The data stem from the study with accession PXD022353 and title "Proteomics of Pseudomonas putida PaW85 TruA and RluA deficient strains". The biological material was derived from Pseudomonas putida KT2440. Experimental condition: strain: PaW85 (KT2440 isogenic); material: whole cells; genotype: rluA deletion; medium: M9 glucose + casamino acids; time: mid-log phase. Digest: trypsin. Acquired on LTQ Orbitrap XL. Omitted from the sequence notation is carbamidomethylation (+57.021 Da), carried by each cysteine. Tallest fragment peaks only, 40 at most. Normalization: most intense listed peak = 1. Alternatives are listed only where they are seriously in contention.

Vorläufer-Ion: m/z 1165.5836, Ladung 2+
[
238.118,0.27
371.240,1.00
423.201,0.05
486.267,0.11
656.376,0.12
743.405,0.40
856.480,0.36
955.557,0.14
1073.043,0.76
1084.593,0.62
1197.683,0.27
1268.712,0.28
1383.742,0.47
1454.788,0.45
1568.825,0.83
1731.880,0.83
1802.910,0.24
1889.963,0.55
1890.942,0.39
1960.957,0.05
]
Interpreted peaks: 371.240 is y3, 486.267 is y4, 656.376 is y6, 743.405 is y7, 856.480 is y8, 955.557 is y9, 1084.593 is y10, 1197.683 is y11, 1268.712 is y12, 1383.742 is y13, 1454.788 is y14, 1568.825 is y15, 1731.880 is y16, 1802.910 is y17, 1889.963 is y18, 1073.043 is y21^2+, 423.201 is b5-H2O
Match: ANPSASAYNADAIEVLSGLDPVR, almost certain, 99%
Calculated mass: 2329.1550 Da; Intensity explained: 91%; Organism: Pseudomonas putida; Measured neutral mass: 2329.153 Da